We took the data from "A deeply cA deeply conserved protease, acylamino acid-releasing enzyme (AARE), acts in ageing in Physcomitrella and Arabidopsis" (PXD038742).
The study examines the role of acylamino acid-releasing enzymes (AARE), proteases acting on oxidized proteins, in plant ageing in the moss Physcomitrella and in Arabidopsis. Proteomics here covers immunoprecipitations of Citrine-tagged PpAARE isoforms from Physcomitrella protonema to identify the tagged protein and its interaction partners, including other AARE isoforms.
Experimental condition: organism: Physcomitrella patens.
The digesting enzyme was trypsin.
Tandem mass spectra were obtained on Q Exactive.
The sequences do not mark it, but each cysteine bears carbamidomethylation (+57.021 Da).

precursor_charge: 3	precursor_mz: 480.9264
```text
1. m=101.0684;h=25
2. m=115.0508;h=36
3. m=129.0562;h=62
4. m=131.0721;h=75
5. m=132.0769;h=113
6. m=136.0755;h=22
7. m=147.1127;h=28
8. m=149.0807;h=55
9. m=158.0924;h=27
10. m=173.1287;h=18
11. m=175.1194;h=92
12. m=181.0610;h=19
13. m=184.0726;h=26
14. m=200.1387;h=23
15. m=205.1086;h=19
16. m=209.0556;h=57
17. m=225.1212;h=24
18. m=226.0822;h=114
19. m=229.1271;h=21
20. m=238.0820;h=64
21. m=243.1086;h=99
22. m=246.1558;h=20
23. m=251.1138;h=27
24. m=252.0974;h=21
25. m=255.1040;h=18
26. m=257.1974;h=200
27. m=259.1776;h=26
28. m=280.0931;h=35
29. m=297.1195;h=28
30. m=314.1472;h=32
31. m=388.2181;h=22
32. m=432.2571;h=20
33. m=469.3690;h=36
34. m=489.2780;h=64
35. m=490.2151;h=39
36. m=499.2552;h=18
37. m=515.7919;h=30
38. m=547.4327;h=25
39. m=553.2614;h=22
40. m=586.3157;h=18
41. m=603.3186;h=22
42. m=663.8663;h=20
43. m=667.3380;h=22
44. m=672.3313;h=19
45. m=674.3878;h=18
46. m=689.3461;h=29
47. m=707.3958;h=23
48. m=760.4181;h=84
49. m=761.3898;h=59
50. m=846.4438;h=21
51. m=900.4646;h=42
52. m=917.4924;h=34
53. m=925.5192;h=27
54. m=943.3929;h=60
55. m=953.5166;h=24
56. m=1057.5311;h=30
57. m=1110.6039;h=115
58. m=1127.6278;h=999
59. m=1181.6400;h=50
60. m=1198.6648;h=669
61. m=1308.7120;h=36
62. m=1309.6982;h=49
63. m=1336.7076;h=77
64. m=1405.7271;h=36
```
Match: NQAPIRGSQGSVAR
Match confidence: 0.99
Modified residues: none; Elemental formula: C58H101N23O20; Monoisotopic mass: 1439.7593 Da; Explained intensity: 61%; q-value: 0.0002; Protein match: Signal recognition particle subunit SRP72 (LOC112296139, A9THX6); Measured neutral mass: 1439.757 Da; Order taken from the database: G7-Q9, S11-V12
Fragment matches:
158.09: y1-17
175.12: y1
226.08: b2-17
229.13: y2-17
243.11: b2
246.16: y2
297.12: b3-17
314.15: b3
432.26: y4
489.28: y5
515.79: y10(2+)
663.87: y13(2+)
761.39: y8
900.46: y9-17
917.49: y9
1110.60: y11-17
1127.63: y11
1181.64: y12-17
1198.66: y12
1308.71: y13-18
1309.70: y13-17